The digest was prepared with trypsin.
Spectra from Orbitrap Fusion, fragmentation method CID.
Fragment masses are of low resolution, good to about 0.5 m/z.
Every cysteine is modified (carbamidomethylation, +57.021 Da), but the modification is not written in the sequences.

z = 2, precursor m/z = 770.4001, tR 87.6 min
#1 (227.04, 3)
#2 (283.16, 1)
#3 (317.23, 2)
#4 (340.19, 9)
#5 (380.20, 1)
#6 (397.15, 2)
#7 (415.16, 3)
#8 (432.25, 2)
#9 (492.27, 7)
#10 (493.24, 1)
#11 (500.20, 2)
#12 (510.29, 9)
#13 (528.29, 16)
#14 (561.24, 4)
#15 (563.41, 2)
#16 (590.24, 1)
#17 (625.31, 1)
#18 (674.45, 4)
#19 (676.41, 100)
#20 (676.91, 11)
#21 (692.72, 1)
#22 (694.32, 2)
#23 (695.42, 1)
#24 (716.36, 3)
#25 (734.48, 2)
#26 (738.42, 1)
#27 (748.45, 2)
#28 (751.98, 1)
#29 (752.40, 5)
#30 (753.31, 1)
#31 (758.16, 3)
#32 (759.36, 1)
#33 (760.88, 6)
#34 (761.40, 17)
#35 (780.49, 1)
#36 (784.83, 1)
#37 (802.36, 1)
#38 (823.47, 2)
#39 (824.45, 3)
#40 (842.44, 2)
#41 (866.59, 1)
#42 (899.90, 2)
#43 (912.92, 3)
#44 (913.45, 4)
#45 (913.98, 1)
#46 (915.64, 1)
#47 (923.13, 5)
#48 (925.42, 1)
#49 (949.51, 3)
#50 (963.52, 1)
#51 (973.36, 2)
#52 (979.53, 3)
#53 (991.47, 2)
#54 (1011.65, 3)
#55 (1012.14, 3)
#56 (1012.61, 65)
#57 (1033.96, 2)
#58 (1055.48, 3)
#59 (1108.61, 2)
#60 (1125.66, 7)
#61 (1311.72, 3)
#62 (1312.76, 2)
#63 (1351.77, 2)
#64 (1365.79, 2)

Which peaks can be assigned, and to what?
y3 317.23; y4 432.25; y5 561.24; y6 674.45; y9 1012.61; y10 1125.66; y12 1351.77; y12^2 676.41; b5 528.29; b7 738.42; b9 979.53; b4-H2O 397.15; b5-H2O 510.29; a5 500.20; parent-H2O^2 761.40

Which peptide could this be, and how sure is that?
STPELPLQLEDAAR
Estimated confidence: confident